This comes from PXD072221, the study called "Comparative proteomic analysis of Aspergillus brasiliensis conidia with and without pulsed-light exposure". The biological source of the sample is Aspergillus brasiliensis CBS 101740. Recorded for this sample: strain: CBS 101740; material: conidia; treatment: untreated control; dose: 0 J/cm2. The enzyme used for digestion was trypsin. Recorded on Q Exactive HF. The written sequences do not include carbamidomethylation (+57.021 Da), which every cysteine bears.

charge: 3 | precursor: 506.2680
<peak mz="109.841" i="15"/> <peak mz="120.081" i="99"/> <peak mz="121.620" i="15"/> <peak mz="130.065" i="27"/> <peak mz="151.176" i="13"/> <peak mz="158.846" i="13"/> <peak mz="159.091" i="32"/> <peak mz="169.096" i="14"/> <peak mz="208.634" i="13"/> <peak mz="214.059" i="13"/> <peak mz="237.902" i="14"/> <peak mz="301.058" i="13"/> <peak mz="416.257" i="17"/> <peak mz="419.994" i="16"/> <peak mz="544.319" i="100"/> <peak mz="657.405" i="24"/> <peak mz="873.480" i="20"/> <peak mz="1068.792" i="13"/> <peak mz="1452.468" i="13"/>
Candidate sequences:
1. AAFPAWSELGALQR [90%]
Modified residues: none
Chemical formula: C70H105N19O19
Calculated monoisotopic mass: 1515.7834 Da
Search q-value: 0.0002
Protein match: aldehyde dehydrogenase (NAD(+)) (ASPBRDRAFT_33923, A0A1L9U790)
Position in protein: 65-78
Organism: Aspergillus brasiliensis
Order not fixed by the main ion series: A1-W6, S7-E8, G10-A11, L12-R14
Fragment assignments: [(120.081, "imm. F"), (159.091, "imm. W"), (169.096, "internal-PA"), (208.634, "y3²⁺"), (416.257, "y3"), (544.319, "y5"), (657.405, "y6"), (873.480, "y8")]